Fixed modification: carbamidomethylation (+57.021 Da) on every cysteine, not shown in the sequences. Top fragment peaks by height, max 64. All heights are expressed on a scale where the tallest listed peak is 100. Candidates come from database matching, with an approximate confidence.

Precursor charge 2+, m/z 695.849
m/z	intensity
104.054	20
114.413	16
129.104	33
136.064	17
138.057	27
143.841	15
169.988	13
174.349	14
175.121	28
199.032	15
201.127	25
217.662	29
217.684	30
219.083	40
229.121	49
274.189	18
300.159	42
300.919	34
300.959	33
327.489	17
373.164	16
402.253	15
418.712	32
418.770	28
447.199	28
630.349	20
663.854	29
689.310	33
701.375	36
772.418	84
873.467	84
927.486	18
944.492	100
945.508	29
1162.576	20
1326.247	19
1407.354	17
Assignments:
y1+ 175.12
y2+ 274.19
y3+ 402.25
y6+ 701.38
y7+ 772.42
y8+ 873.47
y9+ 944.49
y11+ 1162.58
b2+ 229.12
b3+ 300.16
b4+ 447.20
y9-NH3+ 927.49
a2+ 201.13
precursor-CH4SO++ 663.85
int AM(+15.99) 219.08
Imm-M 104.05
Suggested sequence: VEAM(+15.99)ATANANQVR
Confidence: high
Modified residues: oxidation on M4; Chemical formula: C55H95N19O21S; Backbone bonds with an ion: 9 of 12; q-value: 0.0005; Order taken from the database: V1-E2, N8-N10

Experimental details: Sample conditions: material: bacterial cells; medium: meat simulation medium; time: exponential growth phase. Digestion: trypsin. Mass spectrometer Q Exactive HF-X, fragmentation HCD.